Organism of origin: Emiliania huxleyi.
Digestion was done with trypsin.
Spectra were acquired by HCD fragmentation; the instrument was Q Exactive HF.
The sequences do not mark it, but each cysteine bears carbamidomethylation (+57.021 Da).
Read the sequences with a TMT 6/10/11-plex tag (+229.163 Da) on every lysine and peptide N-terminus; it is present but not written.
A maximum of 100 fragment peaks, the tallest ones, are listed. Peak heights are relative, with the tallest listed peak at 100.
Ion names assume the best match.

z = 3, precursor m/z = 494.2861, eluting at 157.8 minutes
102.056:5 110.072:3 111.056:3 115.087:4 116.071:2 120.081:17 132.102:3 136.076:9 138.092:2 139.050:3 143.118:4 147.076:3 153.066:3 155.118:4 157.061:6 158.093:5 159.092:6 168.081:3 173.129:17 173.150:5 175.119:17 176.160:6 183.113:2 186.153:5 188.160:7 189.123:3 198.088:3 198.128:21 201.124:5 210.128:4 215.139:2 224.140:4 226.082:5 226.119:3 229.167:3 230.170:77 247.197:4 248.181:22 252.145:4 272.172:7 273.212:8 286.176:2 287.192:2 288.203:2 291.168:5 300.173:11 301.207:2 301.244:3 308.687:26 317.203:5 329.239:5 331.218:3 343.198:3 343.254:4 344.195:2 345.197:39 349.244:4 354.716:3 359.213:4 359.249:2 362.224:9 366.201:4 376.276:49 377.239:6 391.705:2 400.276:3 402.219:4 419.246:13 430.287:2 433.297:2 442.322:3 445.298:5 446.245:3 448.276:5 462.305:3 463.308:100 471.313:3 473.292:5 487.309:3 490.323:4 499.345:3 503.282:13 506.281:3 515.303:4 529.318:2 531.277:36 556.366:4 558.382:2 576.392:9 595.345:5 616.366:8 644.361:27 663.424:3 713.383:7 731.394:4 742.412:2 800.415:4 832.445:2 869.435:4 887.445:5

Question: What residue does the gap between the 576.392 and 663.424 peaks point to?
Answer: Peak-to-peak difference 87.032; matches serine (S), residue mass 87.032.

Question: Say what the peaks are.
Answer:
159.09 imm(W)
173.13 int LS-CO
183.11 int LS-H2O
201.12 int LS
230.17 tag ion
300.17 int WL
317.20 a1
345.20 b1
359.25 y1-NH3
376.28 y1
419.25 y6++
445.30 y2-H2O
463.31 y2
503.28 a2
531.28 b2
558.38 y3-H2O
576.39 y3
616.37 a3
644.36 b3
663.42 y4
713.38 b4-H2O
731.39 b4
800.42 b5-H2O
887.45 b6-H2O

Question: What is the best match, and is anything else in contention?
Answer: DWLSSSLSK (secure, 99%)

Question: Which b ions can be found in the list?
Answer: b1, b2, b3 and b4.

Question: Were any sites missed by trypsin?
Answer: None.

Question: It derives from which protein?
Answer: ADP-ribosylation factor (EHUX00137_LOCUS43148, A0A7S3X2B6), residues 195 to 203.